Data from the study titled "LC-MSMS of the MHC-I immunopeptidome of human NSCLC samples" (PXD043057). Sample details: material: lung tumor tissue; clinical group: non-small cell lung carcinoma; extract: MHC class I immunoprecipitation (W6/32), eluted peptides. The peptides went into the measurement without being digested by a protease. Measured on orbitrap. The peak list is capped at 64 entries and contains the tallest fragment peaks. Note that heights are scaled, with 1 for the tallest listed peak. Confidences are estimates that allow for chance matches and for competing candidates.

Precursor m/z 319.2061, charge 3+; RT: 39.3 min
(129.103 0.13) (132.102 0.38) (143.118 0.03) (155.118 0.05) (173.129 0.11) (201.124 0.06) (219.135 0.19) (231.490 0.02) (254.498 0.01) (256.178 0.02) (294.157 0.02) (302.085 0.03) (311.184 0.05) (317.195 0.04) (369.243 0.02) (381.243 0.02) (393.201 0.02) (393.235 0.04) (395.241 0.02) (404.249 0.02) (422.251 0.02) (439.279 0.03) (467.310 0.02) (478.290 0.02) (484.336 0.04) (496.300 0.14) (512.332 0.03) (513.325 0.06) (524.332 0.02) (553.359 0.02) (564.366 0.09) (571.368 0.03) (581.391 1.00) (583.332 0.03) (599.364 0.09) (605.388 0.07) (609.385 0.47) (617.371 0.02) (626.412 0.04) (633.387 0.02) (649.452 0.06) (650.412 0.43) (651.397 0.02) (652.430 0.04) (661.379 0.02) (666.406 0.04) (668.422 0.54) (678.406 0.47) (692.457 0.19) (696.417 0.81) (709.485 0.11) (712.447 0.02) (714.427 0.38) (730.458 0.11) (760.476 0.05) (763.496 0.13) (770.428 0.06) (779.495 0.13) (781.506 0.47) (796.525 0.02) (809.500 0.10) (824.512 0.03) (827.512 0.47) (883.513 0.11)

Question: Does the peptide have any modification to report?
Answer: Negative.

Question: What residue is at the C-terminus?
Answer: L/I = leucine or isoleucine.

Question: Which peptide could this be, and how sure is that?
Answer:
1) KPGRKGISL | 99%

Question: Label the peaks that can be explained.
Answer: 132.102: y1, 219.135: y2, 730.458: y7, 827.512: y8, 439.279: b4, 369.243: b7^2, 824.512: b8, 201.124: y2-18, 712.447: y7-18, 809.500: y8-18, 422.251: b4-17, 404.249: b8-17^2

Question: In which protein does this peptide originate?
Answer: Activated RNA polymerase II transcriptional coactivator p15 (SUB1, P53999), residues 97 to 105.

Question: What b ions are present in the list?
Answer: b4, b7 and b8.

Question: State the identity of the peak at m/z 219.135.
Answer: For m/z 219.135, the assignment is y2: the last 2 residues (SL), charge 1+.